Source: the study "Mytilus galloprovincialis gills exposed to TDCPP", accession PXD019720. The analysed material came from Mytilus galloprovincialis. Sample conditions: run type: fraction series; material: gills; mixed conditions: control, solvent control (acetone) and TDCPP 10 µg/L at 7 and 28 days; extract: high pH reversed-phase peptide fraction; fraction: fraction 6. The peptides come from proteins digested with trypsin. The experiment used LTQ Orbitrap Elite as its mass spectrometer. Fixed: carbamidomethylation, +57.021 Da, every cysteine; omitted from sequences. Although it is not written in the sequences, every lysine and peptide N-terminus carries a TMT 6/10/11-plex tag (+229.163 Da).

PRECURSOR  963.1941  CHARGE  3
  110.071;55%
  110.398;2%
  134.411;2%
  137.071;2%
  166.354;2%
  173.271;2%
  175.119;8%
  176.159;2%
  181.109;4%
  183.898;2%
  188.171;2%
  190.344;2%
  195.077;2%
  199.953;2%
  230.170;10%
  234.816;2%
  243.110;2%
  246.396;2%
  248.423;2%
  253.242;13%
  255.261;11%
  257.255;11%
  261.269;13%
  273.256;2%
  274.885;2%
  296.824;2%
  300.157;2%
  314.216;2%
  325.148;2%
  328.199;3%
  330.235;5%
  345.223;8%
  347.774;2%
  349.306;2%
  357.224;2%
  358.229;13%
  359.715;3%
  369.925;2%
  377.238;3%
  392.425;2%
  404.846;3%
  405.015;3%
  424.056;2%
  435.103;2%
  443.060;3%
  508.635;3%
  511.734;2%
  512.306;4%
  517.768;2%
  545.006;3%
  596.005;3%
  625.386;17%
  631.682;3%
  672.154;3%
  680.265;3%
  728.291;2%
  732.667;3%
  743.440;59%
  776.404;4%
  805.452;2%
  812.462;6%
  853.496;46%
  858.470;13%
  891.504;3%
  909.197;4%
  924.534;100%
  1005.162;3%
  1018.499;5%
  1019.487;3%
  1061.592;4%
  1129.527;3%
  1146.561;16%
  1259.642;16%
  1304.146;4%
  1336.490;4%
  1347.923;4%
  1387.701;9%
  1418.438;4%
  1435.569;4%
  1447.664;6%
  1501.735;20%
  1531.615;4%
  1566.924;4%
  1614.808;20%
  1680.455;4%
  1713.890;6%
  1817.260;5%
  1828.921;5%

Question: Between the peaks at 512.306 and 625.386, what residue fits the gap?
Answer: The gap amounts to 113.080; the matching residue is leucine or isoleucine (L/I) at residue mass 113.084.

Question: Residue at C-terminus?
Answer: The residue is arginine (R).

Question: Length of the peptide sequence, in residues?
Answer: A total of 24 residues.

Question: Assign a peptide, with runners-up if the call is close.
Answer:
* QPGLIDAHLVLNQLQCN[+0.9840]GVLEGIR, secure

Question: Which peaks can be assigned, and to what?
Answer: 110.07 (Imm-H); 175.12 (y1); 230.17 (intact tag); 243.11 (internal-NQ); 300.16 (internal-IDA); 328.20 (y3-NH3); 330.24 (a1); 345.22 (y3); 358.23 (b1); 512.31 (b3); 625.39 (b4); 743.44 (y7); 853.50 (b6); 858.47 (y8); 924.53 (b7); 1018.50 (y9); 1061.59 (b8); 1129.53 (y10-NH3); 1146.56 (y10); 1259.64 (y11); 1387.70 (y12); 1501.74 (y13); 1713.89 (y15)

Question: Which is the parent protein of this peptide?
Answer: Myosin heavy chain 6/7 (MGAL_10B051510, A0A8B6GIC2), residues 683 to 706 (not unique: other genes encoding it, 1).